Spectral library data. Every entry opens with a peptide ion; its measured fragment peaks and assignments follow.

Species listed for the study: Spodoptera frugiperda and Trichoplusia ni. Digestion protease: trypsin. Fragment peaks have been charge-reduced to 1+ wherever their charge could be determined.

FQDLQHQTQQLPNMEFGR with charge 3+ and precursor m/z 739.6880
* m/z 110.072 intensidad 14.9 immonium H
* m/z 120.081 intensidad 61.9 immonium F
* m/z 129.103 intensidad 10.5
* m/z 136.076 intensidad 11.0
* m/z 147.113 intensidad 10.3
* m/z 165.102 intensidad 17.4
* m/z 169.134 intensidad 7.4
* m/z 175.119 intensidad 14.1 y1
* m/z 183.113 intensidad 6.9
* m/z 185.129 intensidad 7.4
* m/z 185.165 intensidad 6.7
* m/z 197.129 intensidad 6.1
* m/z 201.123 intensidad 25.2 internal DL-CO
* m/z 212.103 intensidad 9.6 internal PN
* m/z 219.116 intensidad 7.0
* m/z 229.118 intensidad 17.9 internal DL
* m/z 259.107 intensidad 7.7 b2-NH3
* m/z 272.172 intensidad 5.9
* m/z 276.134 intensidad 12.0 b2
* m/z 294.181 intensidad 9.2
* m/z 379.208 intensidad 11.3 y3
* m/z 391.162 intensidad 9.2 b3
* m/z 406.212 intensidad 8.6
* m/z 479.192 intensidad 8.6
* m/z 533.308 intensidad 5.9
* m/z 576.319 intensidad 6.3
* m/z 622.291 intensidad 7.7
* m/z 639.295 intensidad 9.2 y5
* m/z 692.883 intensidad 14.0
* m/z 753.333 intensidad 11.4 y6
* m/z 833.367 intensidad 10.9 y7-NH3
* m/z 850.387 intensidad 100.0 y7
* m/z 963.465 intensidad 11.1 y8
* m/z 974.477 intensidad 21.4
* m/z 979.458 intensidad 9.4
* m/z 1015.497 intensidad 8.6
* m/z 1091.530 intensidad 8.3 y9
* m/z 1108.515 intensidad 7.0 b9-H2O
* m/z 1126.527 intensidad 5.7 b9
* m/z 1136.540 intensidad 10.2
Confidence in the match: 0.99

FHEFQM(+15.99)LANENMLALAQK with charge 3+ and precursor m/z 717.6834
* m/z 110.072 intensidad 20.0 immonium H
* m/z 120.081 intensidad 31.6 immonium F
* m/z 129.103 intensidad 20.5 y1-H2O
* m/z 130.087 intensidad 13.5 y1-NH3
* m/z 147.113 intensidad 22.4 y1
* m/z 175.119 intensidad 16.2
* m/z 183.149 intensidad 28.0
* m/z 185.129 intensidad 19.7 internal LA
* m/z 211.144 intensidad 20.6
* m/z 226.082 intensidad 13.2 internal NE-H2O
* m/z 244.093 intensidad 20.3 internal NE
* m/z 257.162 intensidad 13.2 y2-H2O
* m/z 258.145 intensidad 28.7 y2-NH3
* m/z 268.108 intensidad 14.7
* m/z 275.172 intensidad 19.7 y2
* m/z 285.135 intensidad 53.9 b2
* m/z 310.213 intensidad 14.4
* m/z 326.172 intensidad 30.2
* m/z 346.209 intensidad 48.5 y3
* m/z 386.675 intensidad 12.8
* m/z 414.177 intensidad 32.8 b3
* m/z 429.213 intensidad 15.1
* m/z 440.259 intensidad 14.1
* m/z 459.293 intensidad 34.4 y4
* m/z 530.330 intensidad 47.7 y5
* m/z 578.273 intensidad 18.7
* m/z 643.414 intensidad 37.1 y6
* m/z 661.310 intensidad 15.4 a5
* m/z 689.304 intensidad 78.7 b5
* m/z 755.315 intensidad 13.5
* m/z 774.457 intensidad 13.9 y7
* m/z 819.315 intensidad 16.9 b6-NH3
* m/z 836.339 intensidad 100.0 b6
* m/z 843.384 intensidad 16.2
* m/z 885.430 intensidad 14.3 b7-CH4SO
* m/z 888.497 intensidad 17.7 y8
* m/z 949.424 intensidad 26.2 b7
* m/z 1020.462 intensidad 14.9 b8
* m/z 1055.465 intensidad 58.9
* m/z 1131.583 intensidad 14.9 y10
Confidence in the match: 0.99

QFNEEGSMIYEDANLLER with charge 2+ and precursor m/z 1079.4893
* m/z 120.081 intensidad 13.0 immonium F
* m/z 175.119 intensidad 38.8 y1
* m/z 226.082 intensidad 10.3 internal NE-H2O
* m/z 230.129 intensidad 17.6
* m/z 231.113 intensidad 29.1
* m/z 244.093 intensidad 26.6 internal NE
* m/z 248.139 intensidad 28.1 a2
* m/z 258.125 intensidad 15.1 b2-H2O
* m/z 259.111 intensidad 14.1 b2-NH3
* m/z 274.124 intensidad 8.4
* m/z 276.134 intensidad 15.0 b2
* m/z 304.161 intensidad 13.1 y2
* m/z 307.143 intensidad 8.3
* m/z 372.168 intensidad 13.5 b3-H2O
* m/z 373.149 intensidad 41.5 b3-NH3
* m/z 390.177 intensidad 7.2 b3
* m/z 417.246 intensidad 14.9 y3
* m/z 419.122 intensidad 8.1
* m/z 485.167 intensidad 9.4
* m/z 501.211 intensidad 10.9 b4-H2O
* m/z 502.194 intensidad 25.0 b4-NH3
* m/z 530.331 intensidad 9.2 y4
* m/z 532.207 intensidad 8.3
* m/z 630.250 intensidad 7.6 b5-H2O
* m/z 631.238 intensidad 13.5 b5-NH3
* m/z 644.374 intensidad 9.8 y5
* m/z 665.292 intensidad 8.7
* m/z 715.410 intensidad 63.5 y6
* m/z 757.280 intensidad 9.5
* m/z 830.439 intensidad 26.9 y7
* m/z 959.479 intensidad 29.9 y8
* m/z 1122.543 intensidad 100.0 y9
* m/z 1235.627 intensidad 50.2 y10
* m/z 1366.667 intensidad 32.8 y11
* m/z 1453.701 intensidad 21.9 y12
* m/z 1510.722 intensidad 60.7 y13
* m/z 1639.761 intensidad 20.3 y14
* m/z 1768.808 intensidad 10.4 y15
* m/z 1882.863 intensidad 11.5 y16
* m/z 2139.973 intensidad 14.9
Confidence in the match: 0.99

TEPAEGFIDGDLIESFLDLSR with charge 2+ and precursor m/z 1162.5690
* m/z 120.081 intensidad 30.9 immonium F
* m/z 133.086 intensidad 13.0
* m/z 141.102 intensidad 28.5 internal PA-CO
* m/z 169.097 intensidad 66.7 internal PA
* m/z 169.133 intensidad 20.5
* m/z 175.118 intensidad 31.2 y1
* m/z 187.071 intensidad 10.5 internal EG
* m/z 197.128 intensidad 17.7
* m/z 203.102 intensidad 18.6 a2
* m/z 231.097 intensidad 21.4 b2
* m/z 239.105 intensidad 10.0
* m/z 258.107 intensidad 11.2 internal AEG
* m/z 262.151 intensidad 15.8 y2
* m/z 298.139 intensidad 83.2 internal EPA
* m/z 316.189 intensidad 13.6
* m/z 334.140 intensidad 10.9 internal EGF
* m/z 355.159 intensidad 27.8 internal PAEG
* m/z 372.186 intensidad 9.8
* m/z 375.234 intensidad 55.4 y3
* m/z 474.235 intensidad 39.1
* m/z 490.261 intensidad 19.7 y4
* m/z 502.228 intensidad 43.1 internal PAEGF
* m/z 587.320 intensidad 13.9
* m/z 603.345 intensidad 10.8 y5
* m/z 615.311 intensidad 11.5 internal PAEGFI
* m/z 730.339 intensidad 19.8
* m/z 750.409 intensidad 10.6 y6
* m/z 837.444 intensidad 40.6 y7
* m/z 902.388 intensidad 9.9
* m/z 966.489 intensidad 51.0 y8
* m/z 1079.569 intensidad 35.4 y9
* m/z 1192.655 intensidad 49.4 y10
* m/z 1307.678 intensidad 15.9 y11
* m/z 1364.704 intensidad 94.9 y12
* m/z 1479.729 intensidad 100.0 y13
* m/z 1592.821 intensidad 30.8 y14
* m/z 1796.909 intensidad 44.5 y16
* m/z 1798.891 intensidad 9.0
* m/z 1925.961 intensidad 12.9 y17
* m/z 2094.040 intensidad 11.3 y19
Confidence in the match: 0.99